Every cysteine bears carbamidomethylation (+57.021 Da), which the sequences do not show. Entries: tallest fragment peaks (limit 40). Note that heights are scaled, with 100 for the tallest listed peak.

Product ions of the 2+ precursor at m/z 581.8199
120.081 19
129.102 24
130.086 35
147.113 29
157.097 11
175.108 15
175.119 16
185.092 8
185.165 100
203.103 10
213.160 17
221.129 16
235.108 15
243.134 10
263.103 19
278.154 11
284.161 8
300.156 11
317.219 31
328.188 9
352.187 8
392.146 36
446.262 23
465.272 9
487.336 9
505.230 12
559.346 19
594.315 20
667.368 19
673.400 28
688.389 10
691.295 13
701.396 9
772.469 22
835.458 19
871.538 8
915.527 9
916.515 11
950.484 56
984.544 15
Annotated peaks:
147.113 → y1
317.219 → y3
446.262 → y4
559.346 → y5
688.389 → y6
835.458 → y7
950.484 → y8
213.160 → b2
328.188 → b3
129.102 → y1-H2O
130.086 → y1-NH3
185.165 → a2
235.108 → internal DF-CO
243.134 → internal EI
263.103 → internal DF
300.156 → internal IEG
392.146 → internal DFE
505.230 → internal IDFE
120.081 → immonium F
Ranking:
* VIDFEIEGIK (possible, 50%)
* VLDFEIEGIK (possible, 50%)

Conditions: Origin (species): Fusobacterium nucleatum subsp. nucleatum ATCC 23726. Peptides were produced with trypsin as the protease. Run on Orbitrap Fusion, fragmented with HCD.